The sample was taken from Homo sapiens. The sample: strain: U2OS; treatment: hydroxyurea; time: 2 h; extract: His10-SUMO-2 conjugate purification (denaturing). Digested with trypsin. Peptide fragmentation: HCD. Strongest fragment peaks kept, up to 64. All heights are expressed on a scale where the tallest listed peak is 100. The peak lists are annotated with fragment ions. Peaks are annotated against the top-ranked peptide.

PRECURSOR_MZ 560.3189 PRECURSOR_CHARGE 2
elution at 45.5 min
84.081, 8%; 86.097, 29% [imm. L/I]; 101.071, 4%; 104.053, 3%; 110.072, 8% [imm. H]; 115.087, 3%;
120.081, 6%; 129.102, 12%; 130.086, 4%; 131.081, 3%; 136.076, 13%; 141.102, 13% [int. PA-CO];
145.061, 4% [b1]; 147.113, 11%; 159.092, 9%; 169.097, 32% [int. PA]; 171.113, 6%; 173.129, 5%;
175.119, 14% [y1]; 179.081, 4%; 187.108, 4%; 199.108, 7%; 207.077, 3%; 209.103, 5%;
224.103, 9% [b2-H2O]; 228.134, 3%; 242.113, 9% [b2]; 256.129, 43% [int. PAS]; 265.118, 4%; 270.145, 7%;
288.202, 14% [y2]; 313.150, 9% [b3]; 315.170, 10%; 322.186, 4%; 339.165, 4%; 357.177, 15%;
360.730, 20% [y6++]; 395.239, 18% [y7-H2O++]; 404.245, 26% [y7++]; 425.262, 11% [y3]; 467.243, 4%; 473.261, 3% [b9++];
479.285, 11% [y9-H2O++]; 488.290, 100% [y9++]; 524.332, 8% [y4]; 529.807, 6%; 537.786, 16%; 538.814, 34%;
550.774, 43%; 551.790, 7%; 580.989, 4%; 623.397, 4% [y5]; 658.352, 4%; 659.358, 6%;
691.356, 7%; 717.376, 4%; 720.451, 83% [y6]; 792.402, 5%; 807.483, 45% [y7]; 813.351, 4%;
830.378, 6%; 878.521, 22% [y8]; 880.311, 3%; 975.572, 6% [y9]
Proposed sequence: [Carbamyl]-TPASPVVHIR (high, 99%)
Modifications: carbamylation on the N-terminus | Calculated mass: 1118.6196 Da | Precursor error: +3.2 ppm | Intensity explained: 64% | Bonds covered: 9 of 9 | From protein: Heterogeneous nuclear ribonucleoprotein L (HNRNPL, P14866) | Protein positions: 98-107 | Neutral mass: 1118.623 Da | Residues the ladder does not order: none